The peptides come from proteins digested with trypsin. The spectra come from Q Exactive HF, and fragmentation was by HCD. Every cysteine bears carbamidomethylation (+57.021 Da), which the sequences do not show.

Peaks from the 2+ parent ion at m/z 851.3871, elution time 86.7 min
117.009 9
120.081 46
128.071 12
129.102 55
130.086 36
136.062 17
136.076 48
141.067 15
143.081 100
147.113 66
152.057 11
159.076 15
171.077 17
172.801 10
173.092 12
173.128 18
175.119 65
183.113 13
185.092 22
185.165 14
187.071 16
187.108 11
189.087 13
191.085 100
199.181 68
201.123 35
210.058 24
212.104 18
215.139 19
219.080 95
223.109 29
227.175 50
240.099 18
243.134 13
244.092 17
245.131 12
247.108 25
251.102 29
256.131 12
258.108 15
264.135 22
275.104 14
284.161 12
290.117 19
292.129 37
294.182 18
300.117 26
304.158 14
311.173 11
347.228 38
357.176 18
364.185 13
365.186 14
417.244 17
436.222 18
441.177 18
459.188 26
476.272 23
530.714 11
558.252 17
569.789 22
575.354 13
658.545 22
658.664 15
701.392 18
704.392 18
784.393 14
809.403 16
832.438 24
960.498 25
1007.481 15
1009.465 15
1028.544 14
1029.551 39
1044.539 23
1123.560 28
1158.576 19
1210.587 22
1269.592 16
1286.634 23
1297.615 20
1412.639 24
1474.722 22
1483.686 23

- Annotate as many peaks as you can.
  147.113 = y(1) | 347.228 = y(3) | 476.272 = y(4) | 832.438 = y(7) | 960.498 = y(8) | 1123.560 = y(9) | 1210.587 = y(10) | 1297.615 = y(11) | 1412.639 = y(12) | 1483.686 = y(13) | 219.080 = b(2) | 290.117 = b(3) | 129.102 = y(1)-H2O | 130.086 = y(1)-NH3 | 191.085 = a(2) | 357.176 = int. QEV | 136.076 = imm. Y

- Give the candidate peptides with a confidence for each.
  SMADSSYQQEVESIK (99%)

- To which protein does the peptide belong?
  Protein unc-112 (unc-112, Q18685, Caenorhabditis elegans), residues 510 to 524.